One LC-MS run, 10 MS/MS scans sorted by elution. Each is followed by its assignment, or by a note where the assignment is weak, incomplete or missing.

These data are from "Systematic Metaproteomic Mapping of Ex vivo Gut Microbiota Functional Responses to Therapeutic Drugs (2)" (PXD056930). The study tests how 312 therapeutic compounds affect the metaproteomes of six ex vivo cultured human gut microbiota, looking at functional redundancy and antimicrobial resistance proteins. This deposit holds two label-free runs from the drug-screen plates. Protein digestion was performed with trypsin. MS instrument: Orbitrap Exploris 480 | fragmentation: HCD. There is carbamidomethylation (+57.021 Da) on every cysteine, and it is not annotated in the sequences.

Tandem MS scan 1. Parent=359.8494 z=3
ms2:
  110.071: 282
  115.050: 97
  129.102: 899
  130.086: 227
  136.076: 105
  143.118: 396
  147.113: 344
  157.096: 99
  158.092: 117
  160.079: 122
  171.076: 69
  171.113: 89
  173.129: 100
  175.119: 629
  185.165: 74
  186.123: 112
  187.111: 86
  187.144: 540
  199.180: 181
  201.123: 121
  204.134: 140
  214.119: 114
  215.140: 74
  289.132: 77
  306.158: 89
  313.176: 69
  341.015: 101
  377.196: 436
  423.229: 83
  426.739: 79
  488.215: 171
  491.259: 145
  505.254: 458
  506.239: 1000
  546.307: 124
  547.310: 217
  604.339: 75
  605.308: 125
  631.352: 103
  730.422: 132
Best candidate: MTDVDRVGGK 0.90
Peaks accounted for:
y1: 147.113
y2: 204.134
y6: 631.352
y7: 730.422
y8^2: 423.229
y1-H2O: 129.102
y1-NH3: 130.086
y2-H2O: 186.123
y2-NH3: 187.111

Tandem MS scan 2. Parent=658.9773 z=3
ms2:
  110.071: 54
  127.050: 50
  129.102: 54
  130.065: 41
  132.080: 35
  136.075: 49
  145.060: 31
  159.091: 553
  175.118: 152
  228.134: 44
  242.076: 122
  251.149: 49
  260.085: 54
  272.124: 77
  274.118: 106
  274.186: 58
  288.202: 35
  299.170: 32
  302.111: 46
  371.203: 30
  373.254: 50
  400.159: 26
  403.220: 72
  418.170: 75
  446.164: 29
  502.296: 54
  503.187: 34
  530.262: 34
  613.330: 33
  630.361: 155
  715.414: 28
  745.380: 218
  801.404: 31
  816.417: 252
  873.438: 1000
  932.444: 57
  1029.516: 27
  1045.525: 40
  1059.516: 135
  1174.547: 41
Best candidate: LHEDYIGQDQELYHSK 0.60
Peaks accounted for:
y3: 371.203
b2: 251.149
y1-H2O: 129.102
Imm-H: 110.071
Imm-Y: 136.075
Probable second peptide in the scan: GSDWGADQEVVR [z=2] - b2 145.060, y1 175.118, b3 260.085, y2 274.186, y3 373.254, b4 446.164, y4 502.296, b5 503.187, y5 630.361, y6 745.380, y7 816.417, y8 873.438, y9 1059.516, y10 1174.547

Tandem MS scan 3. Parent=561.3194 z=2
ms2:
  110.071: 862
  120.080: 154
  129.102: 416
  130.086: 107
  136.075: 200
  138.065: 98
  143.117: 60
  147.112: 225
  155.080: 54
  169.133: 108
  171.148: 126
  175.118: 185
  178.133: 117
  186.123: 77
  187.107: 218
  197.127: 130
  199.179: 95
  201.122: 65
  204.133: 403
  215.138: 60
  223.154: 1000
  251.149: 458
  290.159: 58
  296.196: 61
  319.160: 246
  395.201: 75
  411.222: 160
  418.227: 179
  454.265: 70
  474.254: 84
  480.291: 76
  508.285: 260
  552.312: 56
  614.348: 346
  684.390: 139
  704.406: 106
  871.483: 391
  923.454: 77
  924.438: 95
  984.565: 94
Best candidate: HISGLPVVDGK 0.99
Peaks accounted for:
y1: 147.112
y2: 204.133
y3: 319.160
y4: 418.227
y6: 614.348
y9: 871.483
y10: 984.565
b2: 251.149
b4: 395.201
b5: 508.285
b7: 704.406
y1-H2O: 129.102
y1-NH3: 130.086
y2-H2O: 186.123
y2-NH3: 187.107
a2: 223.154
a5: 480.291
p-H2O^2: 552.312
internal PV-CO: 169.133
internal PV: 197.127
internal IS: 201.122
internal PVV: 296.196
internal PVVD: 411.222
Imm-H: 110.071

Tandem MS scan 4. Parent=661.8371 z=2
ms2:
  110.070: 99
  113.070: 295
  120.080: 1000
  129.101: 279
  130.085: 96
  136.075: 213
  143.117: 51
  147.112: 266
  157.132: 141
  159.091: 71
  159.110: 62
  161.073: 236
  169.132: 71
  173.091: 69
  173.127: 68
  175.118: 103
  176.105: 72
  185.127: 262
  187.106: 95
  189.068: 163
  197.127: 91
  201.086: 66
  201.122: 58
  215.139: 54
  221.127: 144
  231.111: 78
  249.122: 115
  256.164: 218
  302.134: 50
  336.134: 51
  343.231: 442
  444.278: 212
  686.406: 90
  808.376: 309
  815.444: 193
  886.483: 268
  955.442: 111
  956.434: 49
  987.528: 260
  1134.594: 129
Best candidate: GMFTAEEITPVK 0.99
Peaks accounted for:
y1: 147.112
y3: 343.231
y4: 444.278
y6: 686.406
y7: 815.444
y8: 886.483
y9: 987.528
y10: 1134.594
b2: 189.068
b3: 336.134
y1-H2O: 129.101
y1-NH3: 130.085
a2: 161.073
internal PV-CO: 169.132
internal TA: 173.091
internal PV: 197.127
internal AE: 201.086
internal IT: 215.139
internal FT-CO: 221.127
internal FT-H2O: 231.111
internal FT: 249.122
internal TAE: 302.134
Imm-F: 120.080

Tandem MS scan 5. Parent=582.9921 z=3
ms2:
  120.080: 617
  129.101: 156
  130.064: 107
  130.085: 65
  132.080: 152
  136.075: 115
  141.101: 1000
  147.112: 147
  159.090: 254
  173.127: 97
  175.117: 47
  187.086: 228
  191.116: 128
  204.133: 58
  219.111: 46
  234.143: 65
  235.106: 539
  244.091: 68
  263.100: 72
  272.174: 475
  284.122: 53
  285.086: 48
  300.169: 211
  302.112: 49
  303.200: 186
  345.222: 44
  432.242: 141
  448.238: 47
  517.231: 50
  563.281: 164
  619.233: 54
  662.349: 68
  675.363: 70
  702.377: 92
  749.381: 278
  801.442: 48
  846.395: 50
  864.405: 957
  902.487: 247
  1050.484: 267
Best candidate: FANEIATDDKIVILGK 0.60
Peaks accounted for:
y1: 147.112
y2: 204.133
b2: 219.111
y1-H2O: 129.101
y1-NH3: 130.085
a2: 191.116
Imm-F: 120.080

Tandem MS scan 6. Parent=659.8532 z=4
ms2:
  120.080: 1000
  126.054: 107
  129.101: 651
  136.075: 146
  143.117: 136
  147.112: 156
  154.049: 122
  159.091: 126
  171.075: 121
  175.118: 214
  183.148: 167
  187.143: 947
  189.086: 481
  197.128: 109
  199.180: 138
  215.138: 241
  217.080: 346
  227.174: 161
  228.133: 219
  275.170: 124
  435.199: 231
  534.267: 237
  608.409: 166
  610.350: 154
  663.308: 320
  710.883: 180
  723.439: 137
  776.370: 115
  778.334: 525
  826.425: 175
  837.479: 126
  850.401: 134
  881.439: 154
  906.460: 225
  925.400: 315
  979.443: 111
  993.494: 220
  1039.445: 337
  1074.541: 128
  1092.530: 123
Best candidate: TIATWKEGDTLPTLNYEKLDISK 0.60
Peaks accounted for:
y1: 147.112
y12^2: 710.883
b2: 215.138
y1-H2O: 129.101
b2-H2O: 197.128
a2: 187.143
Imm-Y: 136.075
Imm-W: 159.091
Probable second peptide in the scan: SEPIKGDVLNFDEVMER [z=3] - y1 175.118, b2 217.080, y3 435.199, y4 534.267, y6 778.334, b8 826.425, y8 1039.445

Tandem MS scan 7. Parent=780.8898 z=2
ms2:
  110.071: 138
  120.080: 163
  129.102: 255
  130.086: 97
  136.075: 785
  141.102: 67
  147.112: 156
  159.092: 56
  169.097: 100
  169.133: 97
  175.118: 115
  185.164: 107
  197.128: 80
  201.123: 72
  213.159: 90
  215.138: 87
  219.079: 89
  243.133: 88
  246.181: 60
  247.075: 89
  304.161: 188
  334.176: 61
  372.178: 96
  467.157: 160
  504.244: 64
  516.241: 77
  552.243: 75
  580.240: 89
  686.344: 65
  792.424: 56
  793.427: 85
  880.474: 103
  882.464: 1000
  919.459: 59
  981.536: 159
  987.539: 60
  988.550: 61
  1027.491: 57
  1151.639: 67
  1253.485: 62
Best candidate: DMYGLVPVGLPDER 0.99
Peaks accounted for:
y1: 175.118
y2: 304.161
y4: 516.241
y6: 686.344
y8: 882.464
y9: 981.536
y11: 1151.639
b2: 247.075
b4: 467.157
b5: 580.240
a2: 219.079
a5: 552.243
internal VP-CO: 169.133
internal LV-CO: 185.164
internal VP: 197.128
internal LV: 213.159
internal YGL: 334.176
Imm-Y: 136.075

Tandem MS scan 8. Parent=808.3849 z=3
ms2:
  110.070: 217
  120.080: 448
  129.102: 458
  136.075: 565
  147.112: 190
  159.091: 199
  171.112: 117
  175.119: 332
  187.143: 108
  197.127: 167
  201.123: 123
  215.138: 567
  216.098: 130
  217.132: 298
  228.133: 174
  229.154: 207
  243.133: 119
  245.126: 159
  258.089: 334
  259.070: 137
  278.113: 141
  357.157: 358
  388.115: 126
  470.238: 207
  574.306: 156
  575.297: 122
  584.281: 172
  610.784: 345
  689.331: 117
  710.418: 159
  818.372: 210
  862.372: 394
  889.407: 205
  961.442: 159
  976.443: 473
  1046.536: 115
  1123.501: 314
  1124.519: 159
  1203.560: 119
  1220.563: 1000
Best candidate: ELPCVINYDVPFSAEDYVHR 0.90
Peaks accounted for:
y1: 175.119
y4: 574.306
y5: 689.331
y6: 818.372
y7: 889.407
y8: 976.443
y9: 1123.501
y10: 1220.563
y10^2: 610.784
b2: 243.133
b10: 1203.560
a2: 215.138
internal VP: 197.127
internal PF-CO: 217.132
internal IN: 228.133
internal PF: 245.126
internal PC: 258.089
internal NY: 278.113
internal PCV: 357.157
internal LPCV: 470.238
internal PCVIN: 584.281
Imm-H: 110.070
Imm-F: 120.080
Imm-Y: 136.075

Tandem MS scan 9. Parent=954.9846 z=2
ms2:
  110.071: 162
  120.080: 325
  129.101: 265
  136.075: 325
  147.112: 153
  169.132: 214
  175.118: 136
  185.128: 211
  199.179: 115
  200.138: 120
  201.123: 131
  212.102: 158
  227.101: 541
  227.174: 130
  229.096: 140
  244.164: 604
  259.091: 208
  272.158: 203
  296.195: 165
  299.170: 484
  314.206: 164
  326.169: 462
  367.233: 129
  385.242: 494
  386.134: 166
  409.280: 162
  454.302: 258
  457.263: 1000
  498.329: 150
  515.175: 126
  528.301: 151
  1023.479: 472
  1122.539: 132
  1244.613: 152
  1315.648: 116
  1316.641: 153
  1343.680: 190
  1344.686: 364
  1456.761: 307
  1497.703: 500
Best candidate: ALNLPMFVPDELHQER 0.90
Peaks accounted for:
y1: 175.118
y8: 1023.479
y9: 1122.539
y12: 1497.703
b2: 185.128
b3: 299.170
Imm-H: 110.071
Imm-F: 120.080

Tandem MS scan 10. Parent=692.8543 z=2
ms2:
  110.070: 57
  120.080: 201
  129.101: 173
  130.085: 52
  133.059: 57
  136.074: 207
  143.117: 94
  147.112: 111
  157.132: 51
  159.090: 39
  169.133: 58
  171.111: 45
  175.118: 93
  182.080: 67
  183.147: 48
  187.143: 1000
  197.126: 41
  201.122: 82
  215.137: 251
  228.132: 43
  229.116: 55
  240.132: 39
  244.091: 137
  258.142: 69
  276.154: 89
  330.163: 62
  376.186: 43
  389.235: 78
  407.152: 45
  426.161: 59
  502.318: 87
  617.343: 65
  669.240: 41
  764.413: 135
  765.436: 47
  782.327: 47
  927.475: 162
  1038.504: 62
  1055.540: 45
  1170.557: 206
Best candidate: TLDQYFDLIEK 0.99
Peaks accounted for:
y1: 147.112
y2: 276.154
y3: 389.235
y4: 502.318
y5: 617.343
y6: 764.413
y7: 927.475
y8: 1055.540
y9: 1170.557
b2: 215.137
b3: 330.163
y1-H2O: 129.101
y1-NH3: 130.085
y2-H2O: 258.142
y8-NH3: 1038.504
b2-H2O: 197.126
a2: 187.143
internal LD-CO: 201.122
internal LD: 229.116
internal DQ: 244.091
internal FDL: 376.186
internal DQY: 407.152
internal YFD: 426.161
Imm-F: 120.080
Imm-Y: 136.074